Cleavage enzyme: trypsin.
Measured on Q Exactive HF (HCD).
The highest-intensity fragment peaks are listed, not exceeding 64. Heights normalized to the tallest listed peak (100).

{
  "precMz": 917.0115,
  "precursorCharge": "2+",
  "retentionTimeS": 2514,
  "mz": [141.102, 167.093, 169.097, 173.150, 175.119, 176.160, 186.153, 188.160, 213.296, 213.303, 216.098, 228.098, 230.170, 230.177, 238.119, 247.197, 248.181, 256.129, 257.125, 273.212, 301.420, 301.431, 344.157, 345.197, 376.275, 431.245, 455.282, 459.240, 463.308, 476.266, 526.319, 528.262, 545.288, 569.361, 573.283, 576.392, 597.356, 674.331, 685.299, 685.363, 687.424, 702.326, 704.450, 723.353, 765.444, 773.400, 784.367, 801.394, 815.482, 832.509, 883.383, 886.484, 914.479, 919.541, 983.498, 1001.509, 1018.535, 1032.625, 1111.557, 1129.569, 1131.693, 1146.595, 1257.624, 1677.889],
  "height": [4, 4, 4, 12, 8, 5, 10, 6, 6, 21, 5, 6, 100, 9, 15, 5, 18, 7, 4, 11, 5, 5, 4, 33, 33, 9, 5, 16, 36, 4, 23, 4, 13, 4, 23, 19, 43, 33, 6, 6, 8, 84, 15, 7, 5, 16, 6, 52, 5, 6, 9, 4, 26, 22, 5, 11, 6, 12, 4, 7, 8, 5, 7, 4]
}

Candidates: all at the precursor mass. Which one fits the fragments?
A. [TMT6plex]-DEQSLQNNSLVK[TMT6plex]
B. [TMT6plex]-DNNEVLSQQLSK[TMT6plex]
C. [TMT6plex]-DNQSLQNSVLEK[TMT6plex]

Choose B, [TMT6plex]-DNNEVLSQQLSK[TMT6plex].

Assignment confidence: confident, 99%
Interpreted peaks: 376.275: y1+; 463.308: y2+; 576.392: y3+; 704.450: y4+; 832.509: y5+; 919.541: y6+; 1032.625: y7+; 1131.693: y8+; 345.197: b1+; 459.240: b2+; 573.283: b3+; 702.326: b4+; 801.394: b5+; 914.479: b6+; 1001.509: b7+; 1129.569: b8+; 1257.624: b9+; 687.424: y4-NH3+; 815.482: y5-NH3+; 685.299: b4-NH3+; 784.367: b5-NH3+; 983.498: b7-H2O+; 1111.557: b8-H2O+; 431.245: a2+; 545.288: a3+; 674.331: a4+; 773.400: a5+; 886.484: a6+; 216.098: int. SQ; 257.125: int. QQ; 344.157: int. SQQ; 230.170: intact tag